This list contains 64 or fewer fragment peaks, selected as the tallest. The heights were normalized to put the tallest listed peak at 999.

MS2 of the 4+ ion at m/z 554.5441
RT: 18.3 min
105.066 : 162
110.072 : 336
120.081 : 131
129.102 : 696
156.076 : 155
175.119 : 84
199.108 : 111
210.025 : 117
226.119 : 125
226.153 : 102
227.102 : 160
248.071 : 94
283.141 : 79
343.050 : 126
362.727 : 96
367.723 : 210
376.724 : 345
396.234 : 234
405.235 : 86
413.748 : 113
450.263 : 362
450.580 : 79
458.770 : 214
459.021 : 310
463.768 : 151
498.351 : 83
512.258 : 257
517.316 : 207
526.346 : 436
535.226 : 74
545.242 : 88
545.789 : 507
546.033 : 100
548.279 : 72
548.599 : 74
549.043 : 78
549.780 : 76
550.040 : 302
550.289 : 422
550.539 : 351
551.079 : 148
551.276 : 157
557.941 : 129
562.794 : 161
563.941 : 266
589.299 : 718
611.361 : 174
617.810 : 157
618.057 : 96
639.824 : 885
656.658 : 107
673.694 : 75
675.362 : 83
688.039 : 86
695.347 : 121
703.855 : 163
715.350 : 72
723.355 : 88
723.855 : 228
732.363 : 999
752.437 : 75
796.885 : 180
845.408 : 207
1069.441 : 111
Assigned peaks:
ion	m/z
y1 +R	175.119
y11++	545.789
y12++ +S	589.299
y13++ +T	639.824
y14++ +Q	703.855
y15++ +G	732.363
y16++ +E	796.885
y17++ +P	845.408
y17+++	563.941
b4	526.346
b6 +PE	752.437
b6++	376.724
b7++ +G	405.235
y15-H2O++	723.355
y15-NH3++	723.855
b6-H2O++	367.723
b7-H2O++	396.234
a4	498.351
prec-H2O++++	550.040
prec-NH3++++	550.289
internal PE-CO	199.108
internal QP	226.119
internal PE	227.102
prec-NH3++++ isotope	550.539
Candidate: RKLQPEGQTSGSSRADGVSVR
Probability correct: 90%
Elemental formula: C89H155N33O33; Calculated monoisotopic mass: 2214.1465 Da; Mass error: +0.4 ppm; Cleavages seen: 8 of 20; Protein match: Liprin-alpha-3 (PPFIA3, O75145); Termini: one end was not made by the enzyme; Stretches of unproven order: R1-Q4, G11-V20

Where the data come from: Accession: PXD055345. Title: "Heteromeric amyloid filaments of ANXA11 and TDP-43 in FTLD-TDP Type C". The sample originates from Homo sapiens. Sample details: material: prefrontal cortex, sarkosyl-insoluble filament extract; clinical group: FTLD-TDP type C; extract: sarkosyl-insoluble, chymotrypsin digest; fraction: 2. Proteins were proteolysed with chymotrypsin. Precursors were fragmented using HCD; instrument: Q Exactive Plus.